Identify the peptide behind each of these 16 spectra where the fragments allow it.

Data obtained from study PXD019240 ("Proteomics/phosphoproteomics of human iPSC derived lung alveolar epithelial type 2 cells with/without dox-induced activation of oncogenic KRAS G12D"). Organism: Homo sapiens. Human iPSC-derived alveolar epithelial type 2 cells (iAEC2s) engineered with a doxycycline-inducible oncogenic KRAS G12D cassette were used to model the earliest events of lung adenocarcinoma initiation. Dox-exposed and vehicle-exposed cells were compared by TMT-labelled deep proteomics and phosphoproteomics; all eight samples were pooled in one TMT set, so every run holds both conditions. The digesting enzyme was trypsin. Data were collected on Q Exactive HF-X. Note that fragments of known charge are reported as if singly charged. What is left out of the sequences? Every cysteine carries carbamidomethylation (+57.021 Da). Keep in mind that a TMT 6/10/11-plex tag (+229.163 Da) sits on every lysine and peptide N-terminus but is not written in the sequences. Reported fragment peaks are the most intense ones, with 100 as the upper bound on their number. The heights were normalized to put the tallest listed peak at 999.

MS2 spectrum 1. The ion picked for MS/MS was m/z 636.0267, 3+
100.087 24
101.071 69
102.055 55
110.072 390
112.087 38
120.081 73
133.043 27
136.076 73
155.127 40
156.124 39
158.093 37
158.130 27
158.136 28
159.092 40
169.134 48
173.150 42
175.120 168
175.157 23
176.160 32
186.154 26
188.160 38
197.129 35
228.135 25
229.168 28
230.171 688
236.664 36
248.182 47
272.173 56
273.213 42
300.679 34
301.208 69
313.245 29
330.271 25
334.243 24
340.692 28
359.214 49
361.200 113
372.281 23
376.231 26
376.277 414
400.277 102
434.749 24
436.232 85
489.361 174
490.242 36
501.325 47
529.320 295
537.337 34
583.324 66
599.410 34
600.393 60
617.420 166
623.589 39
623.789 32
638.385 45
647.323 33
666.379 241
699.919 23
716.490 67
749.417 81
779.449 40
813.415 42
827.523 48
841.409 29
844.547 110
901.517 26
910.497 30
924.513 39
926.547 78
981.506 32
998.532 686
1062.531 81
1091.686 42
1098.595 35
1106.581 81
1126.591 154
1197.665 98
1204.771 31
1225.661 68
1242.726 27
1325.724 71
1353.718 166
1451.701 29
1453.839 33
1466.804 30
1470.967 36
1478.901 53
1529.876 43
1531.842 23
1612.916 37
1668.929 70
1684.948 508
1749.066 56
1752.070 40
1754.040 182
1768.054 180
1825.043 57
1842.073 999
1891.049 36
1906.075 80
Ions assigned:
376.277,y1
489.361,y2
617.420,y3
716.490,y4
844.547,y5
1242.726,y9
699.919,y10++
1529.876,y11
1062.531,b7
599.410,y3-H2O
600.393,y3-NH3
827.523,y5-NH3
490.242,b2-H2O
647.323,b3-NH3
998.532,b7-CH4SO
1126.591,b8-CH4SO
1225.661,b9-CH4SO
1353.718,b10-CH4SO
1466.804,b11-CH4SO
1906.075,precursor
101.071,imm Q
112.087,imm R-NH3
230.171,whole tag
Sequence: M(ox)MRPVSDQVQIK - 65%; else MM(ox)RPVSDQVQIK - 25%
Positional isomers that this scan does not fully resolve.
Organism: Homo sapiens | Precursor neutral mass: 1905.058 Da

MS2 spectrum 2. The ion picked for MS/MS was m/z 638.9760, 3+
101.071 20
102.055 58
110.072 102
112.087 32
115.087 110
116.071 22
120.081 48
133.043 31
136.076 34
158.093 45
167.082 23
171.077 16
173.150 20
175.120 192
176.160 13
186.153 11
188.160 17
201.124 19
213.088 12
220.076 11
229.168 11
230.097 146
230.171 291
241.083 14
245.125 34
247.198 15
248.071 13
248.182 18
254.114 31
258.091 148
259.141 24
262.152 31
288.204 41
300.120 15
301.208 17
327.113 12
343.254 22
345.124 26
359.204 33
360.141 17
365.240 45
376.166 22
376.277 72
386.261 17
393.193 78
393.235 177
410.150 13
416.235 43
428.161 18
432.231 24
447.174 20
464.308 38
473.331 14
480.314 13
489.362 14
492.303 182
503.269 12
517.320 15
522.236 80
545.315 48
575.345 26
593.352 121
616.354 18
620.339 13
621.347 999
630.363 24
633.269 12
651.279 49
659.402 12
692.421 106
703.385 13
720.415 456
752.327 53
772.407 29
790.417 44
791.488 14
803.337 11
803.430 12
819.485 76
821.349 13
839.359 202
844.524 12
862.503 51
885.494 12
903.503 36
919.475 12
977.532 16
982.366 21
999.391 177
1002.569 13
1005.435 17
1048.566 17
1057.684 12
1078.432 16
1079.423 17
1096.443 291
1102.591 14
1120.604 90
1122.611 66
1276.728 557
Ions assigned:
175.120,y1
262.152,y2
393.193,y3
522.236,y4
651.279,y5
752.327,y6
839.359,y7
999.391,y8
1096.443,y9
393.235,b1
492.303,b2
621.347,b3
720.415,b4
819.485,b5
158.093,y1-NH3
245.125,y2-NH3
376.166,y3-NH3
633.269,y5-H2O
821.349,y7-H2O
982.366,y8-NH3
1078.432,y9-H2O
1079.423,y9-NH3
365.240,a1
464.308,a2
593.352,a3
692.421,a4
791.488,a5
220.076,int. CS-CO
230.097,int. PC-CO
248.071,int. CS
258.091,int. PC
327.113,int. PCS-H2O
345.124,int. PCS
360.141,int. TEE
447.174,int. STEE
102.055,imm E
112.087,imm R-NH3
133.043,imm C(cam)
136.076,imm Y
230.171,whole tag
Sequence: YVEVVPCSTEEMSR - 99%
Organism: Homo sapiens | Precursor neutral mass: 1913.906 Da

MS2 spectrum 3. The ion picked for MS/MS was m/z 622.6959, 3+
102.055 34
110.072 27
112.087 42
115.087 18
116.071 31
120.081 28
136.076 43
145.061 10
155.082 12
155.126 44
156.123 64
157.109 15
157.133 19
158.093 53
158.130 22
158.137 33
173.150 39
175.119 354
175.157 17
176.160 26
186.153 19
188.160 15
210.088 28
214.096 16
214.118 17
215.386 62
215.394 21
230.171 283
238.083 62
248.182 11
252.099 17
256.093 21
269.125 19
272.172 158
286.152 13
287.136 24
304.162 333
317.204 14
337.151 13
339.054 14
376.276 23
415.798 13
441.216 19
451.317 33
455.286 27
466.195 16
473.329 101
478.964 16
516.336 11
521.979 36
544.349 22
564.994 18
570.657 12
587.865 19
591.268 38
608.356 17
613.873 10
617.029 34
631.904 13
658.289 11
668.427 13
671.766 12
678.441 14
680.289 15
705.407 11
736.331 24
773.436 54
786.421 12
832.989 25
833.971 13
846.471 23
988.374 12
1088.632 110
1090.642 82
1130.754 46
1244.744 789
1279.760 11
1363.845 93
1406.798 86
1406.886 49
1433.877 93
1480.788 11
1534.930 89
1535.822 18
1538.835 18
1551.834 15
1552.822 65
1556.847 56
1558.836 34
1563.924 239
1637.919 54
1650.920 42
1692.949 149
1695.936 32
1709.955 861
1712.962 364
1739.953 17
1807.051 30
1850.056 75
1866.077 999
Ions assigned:
175.119,y1
304.162,y2
736.331,y6
1130.754,b4
1433.877,b7
157.109,y1-H2O
158.093,y1-NH3
286.152,y2-H2O
287.136,y2-NH3
1866.077,precursor
102.055,imm E
112.087,imm R-NH3
230.171,whole tag
Sequence: KKGEMTAEER - 90%
Organism: Homo sapiens | Precursor neutral mass: 1865.066 Da

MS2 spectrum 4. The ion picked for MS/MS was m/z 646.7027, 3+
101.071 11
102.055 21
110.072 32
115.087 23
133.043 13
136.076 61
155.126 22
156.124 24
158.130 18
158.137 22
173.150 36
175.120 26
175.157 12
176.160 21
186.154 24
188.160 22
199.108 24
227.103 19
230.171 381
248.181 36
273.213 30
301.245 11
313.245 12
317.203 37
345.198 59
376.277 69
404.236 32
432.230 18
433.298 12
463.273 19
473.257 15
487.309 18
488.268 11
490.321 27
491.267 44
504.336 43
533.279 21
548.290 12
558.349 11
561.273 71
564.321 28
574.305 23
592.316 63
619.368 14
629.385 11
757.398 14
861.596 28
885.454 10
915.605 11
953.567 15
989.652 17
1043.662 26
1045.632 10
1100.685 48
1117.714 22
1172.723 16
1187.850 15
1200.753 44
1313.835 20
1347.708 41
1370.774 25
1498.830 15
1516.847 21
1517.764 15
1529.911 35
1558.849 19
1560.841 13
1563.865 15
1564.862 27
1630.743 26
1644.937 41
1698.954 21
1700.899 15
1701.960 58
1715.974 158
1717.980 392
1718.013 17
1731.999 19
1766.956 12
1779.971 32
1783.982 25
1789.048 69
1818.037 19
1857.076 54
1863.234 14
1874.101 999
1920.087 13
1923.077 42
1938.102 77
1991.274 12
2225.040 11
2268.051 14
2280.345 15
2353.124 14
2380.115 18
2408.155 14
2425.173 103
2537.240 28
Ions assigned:
376.277,y1
504.336,y2
861.596,y3
989.652,y4
1117.714,y5
345.198,b1
432.230,b2
561.273,b3
487.309,y2-NH3
1100.685,y5-NH3
1200.753,y6-CH4SO
1313.835,y7-CH4SO
1529.911,y9-CH4SO
757.398,b5-CH4SO
885.454,b6-CH4SO
1370.774,b8-CH4SO
1498.830,b9-CH4SO
317.203,a1
404.236,a2
533.279,a3
1938.102,precursor
101.071,imm Q
102.055,imm E
230.171,whole tag
Sequence: DSEIM(ox)QQKQK - 90%
Organism: Homo sapiens | Precursor neutral mass: 1937.086 Da

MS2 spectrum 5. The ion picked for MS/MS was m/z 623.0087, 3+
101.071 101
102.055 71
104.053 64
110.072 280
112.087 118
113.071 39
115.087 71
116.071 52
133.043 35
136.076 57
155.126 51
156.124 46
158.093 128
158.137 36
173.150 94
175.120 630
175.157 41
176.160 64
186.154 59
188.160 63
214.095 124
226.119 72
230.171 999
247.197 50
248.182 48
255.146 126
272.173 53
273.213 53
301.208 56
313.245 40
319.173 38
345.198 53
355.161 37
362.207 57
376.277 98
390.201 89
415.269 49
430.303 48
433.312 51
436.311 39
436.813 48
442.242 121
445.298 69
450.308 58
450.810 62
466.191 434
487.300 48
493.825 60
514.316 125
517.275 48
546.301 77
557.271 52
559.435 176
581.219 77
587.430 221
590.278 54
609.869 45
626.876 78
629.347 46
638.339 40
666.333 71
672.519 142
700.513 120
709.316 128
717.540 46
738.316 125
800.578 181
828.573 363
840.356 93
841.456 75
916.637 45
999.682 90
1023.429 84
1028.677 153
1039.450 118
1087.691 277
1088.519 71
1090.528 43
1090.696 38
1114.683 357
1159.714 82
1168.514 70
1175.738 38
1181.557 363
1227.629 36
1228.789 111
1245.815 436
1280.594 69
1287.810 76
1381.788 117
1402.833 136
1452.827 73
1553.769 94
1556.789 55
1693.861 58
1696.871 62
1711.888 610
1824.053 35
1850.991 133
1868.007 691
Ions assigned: nothing assigned
Sequence: unidentified
Precursor neutral mass: 1866.004 Da

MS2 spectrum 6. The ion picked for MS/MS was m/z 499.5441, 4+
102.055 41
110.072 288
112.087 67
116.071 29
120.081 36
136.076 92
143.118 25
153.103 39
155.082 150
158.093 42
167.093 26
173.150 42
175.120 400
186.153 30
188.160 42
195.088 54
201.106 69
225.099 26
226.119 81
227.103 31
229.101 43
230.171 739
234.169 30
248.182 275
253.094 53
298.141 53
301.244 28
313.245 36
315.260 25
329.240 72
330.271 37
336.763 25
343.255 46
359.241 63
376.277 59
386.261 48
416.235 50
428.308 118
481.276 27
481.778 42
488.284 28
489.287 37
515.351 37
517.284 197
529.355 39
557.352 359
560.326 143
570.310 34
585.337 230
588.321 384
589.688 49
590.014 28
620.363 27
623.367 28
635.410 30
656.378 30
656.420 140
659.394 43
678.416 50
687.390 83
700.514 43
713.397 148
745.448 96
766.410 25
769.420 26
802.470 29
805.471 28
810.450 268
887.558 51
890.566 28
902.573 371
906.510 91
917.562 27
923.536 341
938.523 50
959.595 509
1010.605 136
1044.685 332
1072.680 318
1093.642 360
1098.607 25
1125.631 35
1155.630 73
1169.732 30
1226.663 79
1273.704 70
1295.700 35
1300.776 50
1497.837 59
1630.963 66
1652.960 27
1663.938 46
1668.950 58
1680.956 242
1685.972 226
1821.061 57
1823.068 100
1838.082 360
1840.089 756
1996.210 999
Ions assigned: nothing assigned
Sequence: no peptide assigned
Precursor neutral mass: 1994.147 Da

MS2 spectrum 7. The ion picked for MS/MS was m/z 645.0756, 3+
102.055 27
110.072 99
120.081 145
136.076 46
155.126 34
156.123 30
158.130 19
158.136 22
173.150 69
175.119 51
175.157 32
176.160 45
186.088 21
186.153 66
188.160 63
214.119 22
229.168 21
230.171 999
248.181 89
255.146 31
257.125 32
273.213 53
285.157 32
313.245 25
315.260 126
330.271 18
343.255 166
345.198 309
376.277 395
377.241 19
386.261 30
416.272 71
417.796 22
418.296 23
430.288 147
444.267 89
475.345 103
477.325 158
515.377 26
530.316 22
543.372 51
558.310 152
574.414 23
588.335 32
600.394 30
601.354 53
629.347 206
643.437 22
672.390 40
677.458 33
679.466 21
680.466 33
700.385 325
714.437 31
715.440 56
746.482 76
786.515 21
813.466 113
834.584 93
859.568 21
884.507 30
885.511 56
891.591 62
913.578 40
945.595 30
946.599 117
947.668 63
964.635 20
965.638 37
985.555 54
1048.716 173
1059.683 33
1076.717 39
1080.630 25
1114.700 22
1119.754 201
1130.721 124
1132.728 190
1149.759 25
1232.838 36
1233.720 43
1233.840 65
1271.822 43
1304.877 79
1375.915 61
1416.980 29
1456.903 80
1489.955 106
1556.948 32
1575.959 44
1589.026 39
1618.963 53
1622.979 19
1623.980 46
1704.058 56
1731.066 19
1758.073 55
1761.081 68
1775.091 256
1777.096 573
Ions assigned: nothing assigned
Sequence: no reliable match
Precursor neutral mass: 1932.205 Da

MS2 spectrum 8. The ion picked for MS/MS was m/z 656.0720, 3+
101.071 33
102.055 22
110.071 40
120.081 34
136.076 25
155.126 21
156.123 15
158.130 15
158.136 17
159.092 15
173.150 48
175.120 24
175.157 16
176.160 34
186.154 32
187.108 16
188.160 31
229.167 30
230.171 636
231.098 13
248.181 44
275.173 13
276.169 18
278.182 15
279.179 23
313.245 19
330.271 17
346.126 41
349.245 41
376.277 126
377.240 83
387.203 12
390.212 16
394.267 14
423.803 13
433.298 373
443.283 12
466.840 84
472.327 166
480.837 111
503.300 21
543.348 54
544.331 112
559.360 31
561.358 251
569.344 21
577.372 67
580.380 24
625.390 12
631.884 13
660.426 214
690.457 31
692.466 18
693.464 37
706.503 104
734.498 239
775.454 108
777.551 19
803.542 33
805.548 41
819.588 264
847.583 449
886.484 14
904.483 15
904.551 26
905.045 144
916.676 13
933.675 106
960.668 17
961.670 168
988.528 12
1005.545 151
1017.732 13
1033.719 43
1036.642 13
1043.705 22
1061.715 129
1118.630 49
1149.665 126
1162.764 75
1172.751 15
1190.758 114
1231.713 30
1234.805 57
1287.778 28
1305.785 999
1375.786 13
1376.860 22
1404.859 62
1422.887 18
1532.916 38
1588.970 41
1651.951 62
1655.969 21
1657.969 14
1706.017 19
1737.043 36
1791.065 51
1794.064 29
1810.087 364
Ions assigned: nothing assigned
Sequence: unknown
Precursor neutral mass: 1965.194 Da

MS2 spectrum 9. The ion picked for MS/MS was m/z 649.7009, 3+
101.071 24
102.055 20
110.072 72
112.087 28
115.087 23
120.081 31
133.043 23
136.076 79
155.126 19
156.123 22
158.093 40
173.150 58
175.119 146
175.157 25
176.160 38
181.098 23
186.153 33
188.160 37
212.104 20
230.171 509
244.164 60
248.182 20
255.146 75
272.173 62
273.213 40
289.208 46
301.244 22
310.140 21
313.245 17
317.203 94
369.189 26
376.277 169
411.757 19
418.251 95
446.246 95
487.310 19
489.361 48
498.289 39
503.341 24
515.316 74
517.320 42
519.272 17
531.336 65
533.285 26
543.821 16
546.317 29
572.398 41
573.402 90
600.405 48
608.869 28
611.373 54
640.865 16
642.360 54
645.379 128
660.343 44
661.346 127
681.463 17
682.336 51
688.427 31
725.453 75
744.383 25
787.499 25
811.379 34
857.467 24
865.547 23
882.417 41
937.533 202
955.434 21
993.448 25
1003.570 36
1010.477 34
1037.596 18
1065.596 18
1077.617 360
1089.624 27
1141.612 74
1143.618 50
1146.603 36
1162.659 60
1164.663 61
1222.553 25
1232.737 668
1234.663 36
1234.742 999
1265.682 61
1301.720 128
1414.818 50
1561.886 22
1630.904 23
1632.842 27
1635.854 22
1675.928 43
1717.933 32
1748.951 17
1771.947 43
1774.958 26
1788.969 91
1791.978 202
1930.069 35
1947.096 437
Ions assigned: nothing assigned
Sequence: unidentified
Precursor neutral mass: 1946.081 Da

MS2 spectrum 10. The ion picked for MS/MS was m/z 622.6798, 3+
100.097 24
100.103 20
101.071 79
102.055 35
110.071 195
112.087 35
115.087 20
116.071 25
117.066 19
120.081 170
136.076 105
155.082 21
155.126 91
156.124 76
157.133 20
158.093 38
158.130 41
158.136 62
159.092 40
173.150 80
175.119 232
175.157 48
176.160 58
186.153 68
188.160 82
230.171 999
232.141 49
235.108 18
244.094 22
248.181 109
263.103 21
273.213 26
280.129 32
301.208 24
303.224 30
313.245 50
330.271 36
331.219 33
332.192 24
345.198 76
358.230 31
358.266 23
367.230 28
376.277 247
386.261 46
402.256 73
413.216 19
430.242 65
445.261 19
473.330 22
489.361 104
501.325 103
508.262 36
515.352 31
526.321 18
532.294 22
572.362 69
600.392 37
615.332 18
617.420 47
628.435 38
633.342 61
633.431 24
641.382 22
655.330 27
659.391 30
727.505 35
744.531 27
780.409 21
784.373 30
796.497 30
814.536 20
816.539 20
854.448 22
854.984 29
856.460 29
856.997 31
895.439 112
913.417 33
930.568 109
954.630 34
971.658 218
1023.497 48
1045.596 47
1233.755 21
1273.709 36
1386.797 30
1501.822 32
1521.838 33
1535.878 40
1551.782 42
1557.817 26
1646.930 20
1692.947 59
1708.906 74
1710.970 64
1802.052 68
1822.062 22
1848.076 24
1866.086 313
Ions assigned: nothing assigned
Sequence: no reliable match
Precursor neutral mass: 1865.018 Da

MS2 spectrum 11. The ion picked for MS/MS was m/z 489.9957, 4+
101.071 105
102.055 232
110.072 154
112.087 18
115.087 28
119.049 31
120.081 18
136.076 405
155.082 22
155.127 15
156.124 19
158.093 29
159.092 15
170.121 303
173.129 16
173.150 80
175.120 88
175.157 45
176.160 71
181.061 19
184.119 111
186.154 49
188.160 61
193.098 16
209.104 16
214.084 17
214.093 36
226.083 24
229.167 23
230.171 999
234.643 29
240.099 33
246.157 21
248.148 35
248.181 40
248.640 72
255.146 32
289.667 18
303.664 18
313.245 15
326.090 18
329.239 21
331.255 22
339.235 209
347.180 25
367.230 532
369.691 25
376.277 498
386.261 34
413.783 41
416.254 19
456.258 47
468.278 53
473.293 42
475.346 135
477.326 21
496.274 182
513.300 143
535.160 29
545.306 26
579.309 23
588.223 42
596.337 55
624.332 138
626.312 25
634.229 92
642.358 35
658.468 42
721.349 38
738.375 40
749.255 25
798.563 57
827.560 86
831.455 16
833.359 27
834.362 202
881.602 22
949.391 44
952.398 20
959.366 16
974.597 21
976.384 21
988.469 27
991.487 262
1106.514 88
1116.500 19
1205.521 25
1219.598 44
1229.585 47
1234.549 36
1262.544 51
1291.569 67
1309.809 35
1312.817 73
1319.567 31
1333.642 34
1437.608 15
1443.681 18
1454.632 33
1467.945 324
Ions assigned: nothing assigned
Sequence: no reliable match
Precursor neutral mass: 1955.954 Da

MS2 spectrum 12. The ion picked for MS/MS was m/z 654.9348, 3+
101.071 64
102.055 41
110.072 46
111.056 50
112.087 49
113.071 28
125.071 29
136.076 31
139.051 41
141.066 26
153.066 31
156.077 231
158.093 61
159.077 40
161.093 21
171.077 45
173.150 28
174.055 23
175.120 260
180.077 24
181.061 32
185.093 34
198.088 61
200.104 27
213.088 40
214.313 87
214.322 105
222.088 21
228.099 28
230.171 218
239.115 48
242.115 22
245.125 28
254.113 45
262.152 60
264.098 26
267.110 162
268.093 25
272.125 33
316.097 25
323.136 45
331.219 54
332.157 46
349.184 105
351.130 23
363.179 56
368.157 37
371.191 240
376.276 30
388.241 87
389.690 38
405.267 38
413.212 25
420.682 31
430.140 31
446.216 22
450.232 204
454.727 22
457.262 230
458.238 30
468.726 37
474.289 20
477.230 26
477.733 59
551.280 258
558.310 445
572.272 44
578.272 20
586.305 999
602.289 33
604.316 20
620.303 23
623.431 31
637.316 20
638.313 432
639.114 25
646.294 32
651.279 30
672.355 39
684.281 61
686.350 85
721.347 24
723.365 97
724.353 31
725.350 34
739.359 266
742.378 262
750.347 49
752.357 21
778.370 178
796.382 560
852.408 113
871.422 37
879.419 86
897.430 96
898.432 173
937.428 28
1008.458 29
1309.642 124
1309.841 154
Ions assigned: nothing assigned
Sequence: no confident match
Precursor neutral mass: 1961.783 Da

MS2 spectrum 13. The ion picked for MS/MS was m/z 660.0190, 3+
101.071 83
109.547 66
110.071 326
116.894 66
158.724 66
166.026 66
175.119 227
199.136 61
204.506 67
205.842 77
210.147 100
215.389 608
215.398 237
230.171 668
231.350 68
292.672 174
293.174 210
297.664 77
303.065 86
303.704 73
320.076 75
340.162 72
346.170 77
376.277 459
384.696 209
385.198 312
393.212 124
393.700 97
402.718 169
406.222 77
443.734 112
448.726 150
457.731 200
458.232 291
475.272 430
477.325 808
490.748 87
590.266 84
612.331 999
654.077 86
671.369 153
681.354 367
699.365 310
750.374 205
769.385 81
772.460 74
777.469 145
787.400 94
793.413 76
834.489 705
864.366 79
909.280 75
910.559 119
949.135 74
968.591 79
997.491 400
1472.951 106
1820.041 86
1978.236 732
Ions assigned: nothing assigned
Sequence: no peptide assigned
Precursor neutral mass: 1977.035 Da

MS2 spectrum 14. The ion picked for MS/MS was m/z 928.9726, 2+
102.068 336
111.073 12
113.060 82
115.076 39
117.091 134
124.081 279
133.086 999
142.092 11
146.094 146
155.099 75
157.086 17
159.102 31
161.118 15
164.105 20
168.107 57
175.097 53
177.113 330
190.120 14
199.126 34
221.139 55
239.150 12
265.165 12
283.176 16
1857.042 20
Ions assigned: nothing assigned
Sequence: no reliable match
Precursor neutral mass: 1855.931 Da

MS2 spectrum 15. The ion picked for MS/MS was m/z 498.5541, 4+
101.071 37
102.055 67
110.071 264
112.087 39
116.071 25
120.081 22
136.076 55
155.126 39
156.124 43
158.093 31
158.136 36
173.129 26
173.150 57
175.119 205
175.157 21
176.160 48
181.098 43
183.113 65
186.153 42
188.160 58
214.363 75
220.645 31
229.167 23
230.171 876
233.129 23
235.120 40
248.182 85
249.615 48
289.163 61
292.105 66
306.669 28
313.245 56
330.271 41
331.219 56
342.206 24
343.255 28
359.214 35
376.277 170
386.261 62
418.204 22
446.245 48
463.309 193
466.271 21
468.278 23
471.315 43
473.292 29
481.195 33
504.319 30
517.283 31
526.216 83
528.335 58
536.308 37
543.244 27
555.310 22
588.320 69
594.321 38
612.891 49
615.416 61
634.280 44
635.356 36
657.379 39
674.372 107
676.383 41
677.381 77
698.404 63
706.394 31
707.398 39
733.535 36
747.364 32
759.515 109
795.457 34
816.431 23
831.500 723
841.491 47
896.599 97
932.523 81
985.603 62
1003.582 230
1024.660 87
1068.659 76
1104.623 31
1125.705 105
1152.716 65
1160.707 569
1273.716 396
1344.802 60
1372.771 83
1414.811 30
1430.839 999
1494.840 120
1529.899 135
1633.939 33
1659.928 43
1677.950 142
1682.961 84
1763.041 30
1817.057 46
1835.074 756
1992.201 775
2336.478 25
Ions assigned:
376.277,y1
463.309,y2
635.356,y4
706.394,y5
1160.707,y7
359.214,b1
831.500,b3
331.219,a1
102.055,imm E
230.171,whole tag
Sequence: EKDPKAGDSK - 85%
Organism: Homo sapiens | Precursor neutral mass: 1990.187 Da

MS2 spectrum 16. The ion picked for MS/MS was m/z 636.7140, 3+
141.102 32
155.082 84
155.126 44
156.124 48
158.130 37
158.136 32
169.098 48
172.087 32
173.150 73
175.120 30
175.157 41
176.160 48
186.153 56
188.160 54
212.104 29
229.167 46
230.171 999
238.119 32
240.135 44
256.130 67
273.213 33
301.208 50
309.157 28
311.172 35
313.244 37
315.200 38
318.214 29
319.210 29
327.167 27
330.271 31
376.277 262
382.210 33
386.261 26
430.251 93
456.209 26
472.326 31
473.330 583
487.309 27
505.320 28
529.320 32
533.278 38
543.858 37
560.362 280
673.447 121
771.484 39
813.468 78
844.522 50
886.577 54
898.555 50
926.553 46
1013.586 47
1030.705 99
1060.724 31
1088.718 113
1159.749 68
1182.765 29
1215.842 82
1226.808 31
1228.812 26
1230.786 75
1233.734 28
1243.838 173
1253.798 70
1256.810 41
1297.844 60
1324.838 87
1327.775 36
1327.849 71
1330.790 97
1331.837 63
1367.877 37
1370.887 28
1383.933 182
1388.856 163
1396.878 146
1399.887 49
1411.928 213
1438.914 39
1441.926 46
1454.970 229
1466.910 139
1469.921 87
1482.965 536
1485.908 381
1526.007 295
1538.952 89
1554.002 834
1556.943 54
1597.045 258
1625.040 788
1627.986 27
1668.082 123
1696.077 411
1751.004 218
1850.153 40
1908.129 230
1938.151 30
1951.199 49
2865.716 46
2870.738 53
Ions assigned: nothing assigned
Sequence: no peptide assigned
Precursor neutral mass: 1907.120 Da